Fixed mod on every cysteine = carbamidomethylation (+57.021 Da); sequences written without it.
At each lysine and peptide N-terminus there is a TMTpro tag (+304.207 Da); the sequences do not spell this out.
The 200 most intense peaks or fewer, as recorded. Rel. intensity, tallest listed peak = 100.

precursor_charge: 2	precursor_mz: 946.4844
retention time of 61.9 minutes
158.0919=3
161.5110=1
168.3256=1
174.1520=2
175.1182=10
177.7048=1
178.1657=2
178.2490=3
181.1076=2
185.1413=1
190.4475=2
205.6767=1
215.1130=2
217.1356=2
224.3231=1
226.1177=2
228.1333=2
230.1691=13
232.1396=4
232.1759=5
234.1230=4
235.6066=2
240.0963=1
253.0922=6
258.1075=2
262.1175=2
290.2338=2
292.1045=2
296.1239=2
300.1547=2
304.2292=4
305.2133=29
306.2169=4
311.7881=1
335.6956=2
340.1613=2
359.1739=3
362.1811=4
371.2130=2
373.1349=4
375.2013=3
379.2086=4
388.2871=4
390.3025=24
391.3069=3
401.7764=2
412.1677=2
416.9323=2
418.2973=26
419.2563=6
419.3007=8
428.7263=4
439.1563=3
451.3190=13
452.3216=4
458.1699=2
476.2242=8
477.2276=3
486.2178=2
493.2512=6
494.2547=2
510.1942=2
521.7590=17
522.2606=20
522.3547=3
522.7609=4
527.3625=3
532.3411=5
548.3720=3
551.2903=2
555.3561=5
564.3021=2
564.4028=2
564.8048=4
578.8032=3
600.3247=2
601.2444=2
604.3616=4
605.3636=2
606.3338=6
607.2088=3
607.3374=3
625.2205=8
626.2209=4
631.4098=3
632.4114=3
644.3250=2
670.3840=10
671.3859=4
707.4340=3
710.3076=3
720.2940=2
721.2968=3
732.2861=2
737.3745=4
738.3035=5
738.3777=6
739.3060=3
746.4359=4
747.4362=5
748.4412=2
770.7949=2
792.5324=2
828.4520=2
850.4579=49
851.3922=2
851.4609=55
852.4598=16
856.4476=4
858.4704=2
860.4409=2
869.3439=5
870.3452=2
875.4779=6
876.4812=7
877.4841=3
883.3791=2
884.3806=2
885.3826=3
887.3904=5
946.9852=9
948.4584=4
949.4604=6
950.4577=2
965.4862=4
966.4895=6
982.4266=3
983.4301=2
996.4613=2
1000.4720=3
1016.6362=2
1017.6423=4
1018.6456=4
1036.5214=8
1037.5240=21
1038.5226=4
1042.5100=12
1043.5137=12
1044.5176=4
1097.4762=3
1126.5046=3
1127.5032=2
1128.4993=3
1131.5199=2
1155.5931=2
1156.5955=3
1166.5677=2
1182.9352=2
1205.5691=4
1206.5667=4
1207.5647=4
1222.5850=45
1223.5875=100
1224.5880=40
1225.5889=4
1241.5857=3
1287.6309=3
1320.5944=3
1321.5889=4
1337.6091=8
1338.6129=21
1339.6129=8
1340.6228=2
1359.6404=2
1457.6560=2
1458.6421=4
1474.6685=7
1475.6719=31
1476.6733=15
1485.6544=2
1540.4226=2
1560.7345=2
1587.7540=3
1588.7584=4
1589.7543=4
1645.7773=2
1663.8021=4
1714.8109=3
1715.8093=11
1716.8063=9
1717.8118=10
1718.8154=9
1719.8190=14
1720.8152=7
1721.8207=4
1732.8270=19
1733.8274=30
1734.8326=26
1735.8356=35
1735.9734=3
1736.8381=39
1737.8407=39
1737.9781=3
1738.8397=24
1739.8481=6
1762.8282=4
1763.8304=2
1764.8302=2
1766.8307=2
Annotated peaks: 175.12 y1, 232.14 y2, 379.21 y3, 493.25 y4, 606.33 y5, 737.37 y6, 850.46 y7, 965.49 y8, 1036.52 y9, 1222.59 y11, 1337.61 y12, 1474.67 y13, 418.30 b1, 555.36 b2, 670.38 b3, 856.45 b5, 1042.51 b7, 521.76 b7^2+, 1155.59 b8, 158.09 y1-NH3, 215.11 y2-NH3, 362.18 y3-NH3, 476.22 y4-NH3, 948.46 y8-NH3, 1205.57 y11-NH3, 1320.59 y12-NH3, 1457.66 y13-NH3, 390.30 a1, 527.36 a2, 828.45 a5, 240.10 internal GEA-H2O, 258.11 internal GEA, 300.15 internal ADI, 359.17 internal MIN, 373.13 internal DGEA, 375.20 internal INF, 439.16 internal HDGE, 305.21 whole tag, 306.22 whole tag iso1, 391.31 a1 iso1, 419.30 b1 iso1, 477.23 y4-NH3 iso1, 494.25 y4 iso1, 522.26 b7^2+ iso1, 522.76 b7^2+ iso2, 607.34 y5 iso1, 671.39 b3 iso1, 1043.51 b7 iso1, 1044.52 b7 iso2, 1206.57 y11-NH3 iso1, 1207.56 y11-NH3 iso2, 1321.59 y12-NH3 iso1
Proposed peptides:
1. IHDGEADIMINFGR (99%)
Elemental formula: C76[13C]7H131N21[15N]2O25S
Mass error: -2.1 ppm
Matched intensity: 30%
Protein: 72 kDa type IV collagenase (MMP2, P08253)
Residues: 162-175
Organism: Homo sapiens
Neutral mass: 1890.954 Da
Order not fixed by the main ion series: G4-E5

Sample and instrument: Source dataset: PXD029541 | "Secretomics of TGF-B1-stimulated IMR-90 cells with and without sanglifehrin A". Species sampled: Homo sapiens. The study asks whether the natural product sanglifehrin A, which targets the collagen chaperone cyclophilin B, reduces collagen secretion by activated myofibroblasts. The secreted proteins of TGF-beta1-stimulated IMR-90 lung fibroblasts, with and without sanglifehrin A, were profiled by TMT-labelled quantitative proteomics. Each run holds a fraction of one multiplexed pool. Sample details: strain: IMR-90; material: lung fibroblast culture supernatant (secretome); method: TMT multiplexed, Orbitrap Fusion Lumos; extract: tryptic peptides. Proteolytic enzyme: trypsin.